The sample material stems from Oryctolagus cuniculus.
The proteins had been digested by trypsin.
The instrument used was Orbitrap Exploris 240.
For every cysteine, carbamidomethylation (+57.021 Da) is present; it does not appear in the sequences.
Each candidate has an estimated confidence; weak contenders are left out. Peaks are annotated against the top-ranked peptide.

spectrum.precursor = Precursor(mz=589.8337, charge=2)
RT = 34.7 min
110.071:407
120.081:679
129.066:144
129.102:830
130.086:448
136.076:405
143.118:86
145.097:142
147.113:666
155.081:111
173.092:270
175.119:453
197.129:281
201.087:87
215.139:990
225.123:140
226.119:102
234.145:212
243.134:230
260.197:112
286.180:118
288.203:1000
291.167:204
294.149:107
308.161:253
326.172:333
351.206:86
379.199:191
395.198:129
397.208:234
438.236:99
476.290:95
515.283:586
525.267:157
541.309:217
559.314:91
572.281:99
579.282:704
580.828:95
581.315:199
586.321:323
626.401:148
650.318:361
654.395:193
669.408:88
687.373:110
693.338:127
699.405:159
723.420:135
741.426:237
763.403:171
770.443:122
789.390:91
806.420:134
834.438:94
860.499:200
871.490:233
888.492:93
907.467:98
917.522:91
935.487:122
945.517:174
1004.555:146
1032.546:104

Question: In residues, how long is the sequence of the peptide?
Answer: Residue count: 11.

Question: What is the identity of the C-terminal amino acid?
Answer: Lysine [K].

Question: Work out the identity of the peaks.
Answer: 147.113 -> y1 +K, 234.145 -> y2 +S, 291.167 -> y3 +G, 438.236 -> y4 +F, 525.267 -> y5 +S, 541.309 -> b5, 654.395 -> b6 +I, 741.426 -> b7 +S, 888.492 -> b8 +F, 945.517 -> b9 +G, 1032.546 -> b10 +S, 129.102 -> y1-H2O, 130.086 -> y1-NH3, 723.420 -> b7-H2O, 626.401 -> a6, 860.499 -> a8, 917.522 -> a9, 1004.555 -> a10, 580.828 -> precursor-H2O²⁺, 581.315 -> precursor-NH3²⁺, 120.081 -> imm(F)

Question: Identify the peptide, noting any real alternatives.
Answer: RTPSVISFGSK [probable]
Likely interfering peptide: EITALAPSTM(+15.99)K [z=2] - 243.134 -> b2, 294.149 -> y2, 395.198 -> y3, 579.282 -> y5, 650.318 -> y6, 763.403 -> y7, 834.438 -> y8, 935.487 -> y9